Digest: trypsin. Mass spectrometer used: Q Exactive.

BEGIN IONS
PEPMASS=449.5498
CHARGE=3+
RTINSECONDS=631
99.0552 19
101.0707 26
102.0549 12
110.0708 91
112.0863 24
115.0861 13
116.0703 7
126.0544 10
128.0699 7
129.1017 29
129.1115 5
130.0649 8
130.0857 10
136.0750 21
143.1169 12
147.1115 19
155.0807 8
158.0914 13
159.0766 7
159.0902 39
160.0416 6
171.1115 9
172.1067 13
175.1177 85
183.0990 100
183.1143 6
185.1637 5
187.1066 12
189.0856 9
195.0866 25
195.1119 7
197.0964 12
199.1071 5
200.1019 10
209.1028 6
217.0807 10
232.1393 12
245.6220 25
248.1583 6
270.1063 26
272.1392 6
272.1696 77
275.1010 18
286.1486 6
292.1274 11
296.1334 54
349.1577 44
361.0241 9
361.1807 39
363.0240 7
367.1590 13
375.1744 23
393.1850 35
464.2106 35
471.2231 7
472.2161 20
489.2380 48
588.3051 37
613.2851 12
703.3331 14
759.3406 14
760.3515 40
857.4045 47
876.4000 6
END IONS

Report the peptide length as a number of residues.
13 residues in total.

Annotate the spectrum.
175.1177 (y_1) | 361.1807 (y_3) | 489.2380 (y_4) | 588.3051 (y_5) | 703.3331 (y_6) | 760.3515 (y_7) | 857.4045 (y_8) | 195.0866 (b_2) | 296.1334 (b_3) | 393.1850 (b_4) | 197.0964 (b_4²⁺) | 245.6220 (b_5²⁺) | 759.3406 (b_8) | 158.0914 (y_1-NH3) | 286.1486 (y_2-H2O) | 471.2231 (y_4-H2O) | 472.2161 (y_4-NH3) | 375.1744 (b_4-H2O) | 155.0807 (int PG) | 159.0766 (int GT) | 171.1115 (int TP-CO) | 195.1119 (int PP) | 199.1071 (int TP) | 270.1063 (int PGD) | 367.1590 (int PPGD) | 464.2106 (int PPPGD) | 101.0707 (imm(Q)) | 102.0549 (imm(E)) | 110.0708 (imm(H)) | 112.0863 (imm(R-NH3)) | 129.1115 (imm(R))

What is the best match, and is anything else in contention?
HGTPPPGDVQGER
Reliability: firm

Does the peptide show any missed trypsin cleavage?
No, none.